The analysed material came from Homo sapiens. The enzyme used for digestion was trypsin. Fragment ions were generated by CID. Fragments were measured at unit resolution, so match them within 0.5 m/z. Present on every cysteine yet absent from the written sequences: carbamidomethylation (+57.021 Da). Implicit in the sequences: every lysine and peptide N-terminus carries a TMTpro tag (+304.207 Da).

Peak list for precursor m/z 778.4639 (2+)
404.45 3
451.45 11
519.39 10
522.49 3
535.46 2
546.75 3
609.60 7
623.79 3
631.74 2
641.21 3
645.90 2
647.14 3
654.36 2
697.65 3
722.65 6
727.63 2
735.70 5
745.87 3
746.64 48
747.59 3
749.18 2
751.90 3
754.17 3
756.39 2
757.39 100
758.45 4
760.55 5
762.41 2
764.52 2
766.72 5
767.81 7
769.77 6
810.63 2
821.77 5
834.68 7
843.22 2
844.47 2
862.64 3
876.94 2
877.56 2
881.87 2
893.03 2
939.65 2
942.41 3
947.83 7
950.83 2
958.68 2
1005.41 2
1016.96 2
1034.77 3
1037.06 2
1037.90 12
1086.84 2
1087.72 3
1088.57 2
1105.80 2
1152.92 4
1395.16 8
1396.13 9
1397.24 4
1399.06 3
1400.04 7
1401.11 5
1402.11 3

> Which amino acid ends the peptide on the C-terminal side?
Lysine, symbol K.

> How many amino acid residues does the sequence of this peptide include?
Residue count: 9.

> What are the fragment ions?
451.45: y1, 522.49: y2, 609.60: y3, 722.65: y4, 821.77: y5, 950.83: y6, 1037.90: y7, 1152.92: y8, 404.45: b1, 519.39: b2, 735.70: b4, 834.68: b5, 947.83: b6, 1034.77: b7, 1105.80: b8, 1087.72: b8-H2O, 1088.57: b8-H2O 13C

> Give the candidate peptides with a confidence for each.
VDSEVLSAK
Est. probability: 99%

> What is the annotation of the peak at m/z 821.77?
The peak at m/z 821.77 belongs to y5, i.e. the last 5 residues (VLSAK), charge 1+.

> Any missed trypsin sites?
Count: 0.